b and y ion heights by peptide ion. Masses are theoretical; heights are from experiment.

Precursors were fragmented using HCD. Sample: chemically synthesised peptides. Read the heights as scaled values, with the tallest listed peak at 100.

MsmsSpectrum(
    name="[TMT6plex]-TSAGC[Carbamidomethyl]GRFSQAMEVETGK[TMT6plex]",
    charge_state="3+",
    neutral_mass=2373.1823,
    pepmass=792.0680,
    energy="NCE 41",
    mz_array=[331.218, 376.276, 418.250, 433.297, 460.234, 489.287, 534.345, 546.308, 641.314, 663.387, 676.833, 706.339, 742.353, 762.456, 806.874, 856.408, 891.498, 1022.539, 1093.576],
    intensity_array=[59, 66, 37, 82, 19, 39, 100, 20, 28, 75, 24, 33, 35, 34, 58, 15, 35, 27, 16],
    ion=["b(1)", "y(1)", "b(2)", "y(2)", "b(7)^2+", "b(3)", "y(3)", "b(4)", "b(10)^2+", "y(4)", "b(11)^2+", "b(5)", "b(12)^2+", "y(5)", "b(13)^2+", "b(14)^2+", "y(6)", "y(7)", "y(8)"]
)

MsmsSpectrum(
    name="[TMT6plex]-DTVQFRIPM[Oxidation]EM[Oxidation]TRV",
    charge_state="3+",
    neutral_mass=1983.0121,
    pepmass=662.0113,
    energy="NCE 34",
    mz_array=[118.086, 274.187, 345.197, 375.235, 446.245, 448.204, 488.774, 504.746, 522.270, 545.313, 593.843, 651.313, 667.360, 673.372, 731.882, 805.399, 820.440, 895.401],
    intensity_array=[6, 28, 40, 15, 19, 10, 100, 1, 7, 77, 6, 5, 11, 65, 20, 4, 11, 9],
    ion=["y(1)", "y(2)", "b(1)", "y(3)", "b(2)", "y(7)^2+", "b(6)^2+", "y(8)^2+", "y(4)", "b(3)", "b(8)^2+", "y(5)", "b(9)^2+", "b(4)", "b(10)^2+", "b(11)^2+", "b(5)", "y(7)"]
)

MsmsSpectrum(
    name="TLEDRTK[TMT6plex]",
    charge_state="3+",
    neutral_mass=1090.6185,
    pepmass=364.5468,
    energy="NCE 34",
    mz_array=[215.139, 317.216, 374.729, 376.276, 439.251, 477.323, 495.793],
    intensity_array=[5, 21, 26, 9, 100, 11, 41],
    ion=["b(2)", "y(3)^2+", "y(4)^2+", "y(1)", "y(5)^2+", "y(2)", "y(6)^2+"]
)

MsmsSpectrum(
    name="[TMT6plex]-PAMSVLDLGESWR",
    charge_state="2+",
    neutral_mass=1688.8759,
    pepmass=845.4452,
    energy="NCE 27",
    mz_array=[175.119, 398.260, 448.230, 529.301, 616.333, 634.294, 715.401, 747.378, 828.485, 862.405, 943.512, 975.489, 1056.596, 1074.558, 1161.590, 1242.660, 1292.630, 1329.692],
    intensity_array=[15, 13, 23, 13, 7, 5, 13, 100, 10, 7, 85, 9, 7, 7, 9, 15, 8, 5],
    ion=["y(1)", "b(2)", "y(3)", "b(3)", "b(4)", "y(5)", "b(5)", "y(6)", "b(6)", "y(7)", "b(7)", "y(8)", "b(8)", "y(9)", "y(10)", "b(10)", "y(11)", "b(11)"]
)

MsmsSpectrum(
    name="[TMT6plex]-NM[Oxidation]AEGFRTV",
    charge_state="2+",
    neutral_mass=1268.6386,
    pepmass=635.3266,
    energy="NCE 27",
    mz_array=[219.134, 344.213, 375.235, 491.249, 526.263, 562.286, 576.787, 579.325, 691.328, 748.350, 779.405, 895.418, 926.440],
    intensity_array=[22, 16, 8, 12, 100, 11, 41, 89, 69, 15, 12, 11, 13],
    ion=["y(2)", "b(1)", "y(3)", "b(2)", "b(7)^2+", "b(3)", "b(8)^2+", "y(5)", "b(4)", "b(5)", "y(7)", "b(6)", "y(8)"]
)

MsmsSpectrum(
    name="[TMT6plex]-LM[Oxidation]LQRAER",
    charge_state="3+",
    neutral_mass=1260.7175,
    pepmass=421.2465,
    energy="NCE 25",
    mz_array=[175.119, 304.162, 343.254, 375.199, 386.725, 444.270, 490.290, 544.310, 603.374],
    intensity_array=[100, 7, 40, 47, 7, 13, 53, 80, 20],
    ion=["y(1)", "y(2)", "b(1)", "y(3)", "y(6)^2+", "b(5)^2+", "b(2)", "b(7)^2+", "b(3)"]
)

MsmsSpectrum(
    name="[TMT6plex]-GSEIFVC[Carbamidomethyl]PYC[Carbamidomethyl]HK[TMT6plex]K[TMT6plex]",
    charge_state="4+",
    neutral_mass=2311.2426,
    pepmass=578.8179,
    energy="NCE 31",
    mz_array=[367.270, 376.276, 430.918, 435.800, 484.262, 503.266, 515.815, 517.284, 566.307, 597.347, 616.350, 645.873, 725.889, 763.419, 775.423, 848.957, 862.487, 1022.518],
    intensity_array=[2, 3, 16, 6, 13, 9, 12, 2, 2, 9, 33, 100, 37, 41, 12, 2, 23, 6],
    ion=["y(2)^2+", "y(1)", "y(6)^3+", "y(3)^2+", "y(7)^3+", "b(3)", "y(4)^2+", "y(8)^3+", "y(9)^3+", "y(5)^2+", "b(4)", "y(6)^2+", "y(7)^2+", "b(5)", "y(8)^2+", "y(9)^2+", "b(6)", "b(7)"]
)

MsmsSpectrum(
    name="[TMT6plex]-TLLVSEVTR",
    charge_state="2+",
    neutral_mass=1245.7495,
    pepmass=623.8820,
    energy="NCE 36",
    mz_array=[175.119, 276.167, 331.218, 375.235, 444.302, 504.278, 557.386, 591.310, 656.454, 690.378, 743.486, 803.462, 872.529, 916.546, 971.597, 1072.645],
    intensity_array=[89, 12, 56, 53, 56, 6, 80, 26, 68, 39, 43, 47, 100, 62, 35, 23],
    ion=["y(1)", "y(2)", "b(1)", "y(3)", "b(2)", "y(4)", "b(3)", "y(5)", "b(4)", "y(6)", "b(5)", "y(7)", "b(6)", "y(8)", "b(7)", "b(8)"]
)

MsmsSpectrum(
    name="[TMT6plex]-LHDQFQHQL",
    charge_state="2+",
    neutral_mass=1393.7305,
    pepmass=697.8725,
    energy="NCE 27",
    mz_array=[260.160, 343.254, 397.219, 435.737, 480.313, 499.766, 525.278, 568.296, 595.340, 632.325, 672.346, 723.399, 800.405, 870.467, 915.432, 998.526, 1052.491, 1135.585],
    intensity_array=[8, 5, 24, 2, 4, 8, 2, 41, 17, 100, 2, 5, 8, 7, 2, 29, 2, 10],
    ion=["y(2)", "b(1)", "y(3)", "b(5)^2+", "b(2)", "b(6)^2+", "y(4)", "b(7)^2+", "b(3)", "b(8)^2+", "y(5)", "b(4)", "y(6)", "b(5)", "y(7)", "b(6)", "y(8)", "b(7)"]
)

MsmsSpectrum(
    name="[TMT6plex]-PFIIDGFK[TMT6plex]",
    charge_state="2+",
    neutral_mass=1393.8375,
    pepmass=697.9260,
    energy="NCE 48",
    mz_array=[327.223, 376.276, 474.291, 523.344, 580.366, 587.375, 695.393, 700.460, 808.477, 815.486, 872.508, 921.561],
    intensity_array=[7, 40, 100, 10, 56, 36, 14, 7, 9, 16, 4, 3],
    ion=["b(1)", "y(1)", "b(2)", "y(2)", "y(3)", "b(3)", "y(4)", "b(4)", "y(5)", "b(5)", "b(6)", "y(6)"]
)

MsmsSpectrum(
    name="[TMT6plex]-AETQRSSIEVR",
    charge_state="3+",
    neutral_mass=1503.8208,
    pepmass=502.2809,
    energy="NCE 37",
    mz_array=[175.119, 274.187, 301.207, 403.230, 408.232, 430.250, 451.748, 487.773, 495.264, 516.314, 531.298, 538.296, 551.806, 603.346, 616.328, 659.356, 665.862, 690.378],
    intensity_array=[58, 72, 6, 9, 8, 20, 2, 3, 13, 7, 11, 17, 18, 17, 100, 8, 16, 24],
    ion=["y(1)", "y(2)", "b(1)", "y(3)", "b(5)^2+", "b(2)", "b(6)^2+", "y(8)^2+", "b(7)^2+", "y(4)", "b(3)", "y(9)^2+", "b(8)^2+", "y(5)", "b(9)^2+", "b(4)", "b(10)^2+", "y(6)"]
)